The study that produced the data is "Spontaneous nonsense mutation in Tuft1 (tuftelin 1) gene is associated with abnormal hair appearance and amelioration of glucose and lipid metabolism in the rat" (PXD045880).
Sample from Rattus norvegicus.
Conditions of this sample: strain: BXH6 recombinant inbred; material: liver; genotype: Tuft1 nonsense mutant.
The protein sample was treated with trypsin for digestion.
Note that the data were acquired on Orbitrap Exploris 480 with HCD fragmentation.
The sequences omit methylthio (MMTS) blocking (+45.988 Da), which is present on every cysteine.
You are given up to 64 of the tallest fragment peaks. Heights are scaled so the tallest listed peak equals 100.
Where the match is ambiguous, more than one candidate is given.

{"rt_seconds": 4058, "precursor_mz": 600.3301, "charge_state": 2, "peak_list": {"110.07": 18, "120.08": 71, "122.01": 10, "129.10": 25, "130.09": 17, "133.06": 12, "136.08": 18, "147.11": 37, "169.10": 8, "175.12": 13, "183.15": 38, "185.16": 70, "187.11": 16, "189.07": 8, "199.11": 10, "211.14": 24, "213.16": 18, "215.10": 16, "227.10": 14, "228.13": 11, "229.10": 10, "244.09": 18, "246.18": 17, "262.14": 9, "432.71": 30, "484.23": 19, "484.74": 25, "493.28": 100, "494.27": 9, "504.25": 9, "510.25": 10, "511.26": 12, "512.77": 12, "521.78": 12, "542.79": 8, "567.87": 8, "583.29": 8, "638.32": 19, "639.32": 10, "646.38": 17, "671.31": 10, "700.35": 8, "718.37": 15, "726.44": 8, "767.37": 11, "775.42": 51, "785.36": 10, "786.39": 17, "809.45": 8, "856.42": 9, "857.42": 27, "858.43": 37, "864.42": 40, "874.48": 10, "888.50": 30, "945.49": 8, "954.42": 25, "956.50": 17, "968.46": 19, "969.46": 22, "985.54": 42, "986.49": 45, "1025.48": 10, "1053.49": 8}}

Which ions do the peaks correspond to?
147.11 -> y1 +K, 246.18 -> y2 +V, 646.38 -> y6, 775.42 -> y7 +E, 888.50 -> y8 +L, 493.28 -> y9 2+ +P, 215.10 -> b2 +VD, 129.10 -> y1-H2O, 130.09 -> y1-NH3, 187.11 -> a2

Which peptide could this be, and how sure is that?
VDPLETEIGVK (confidence 99%)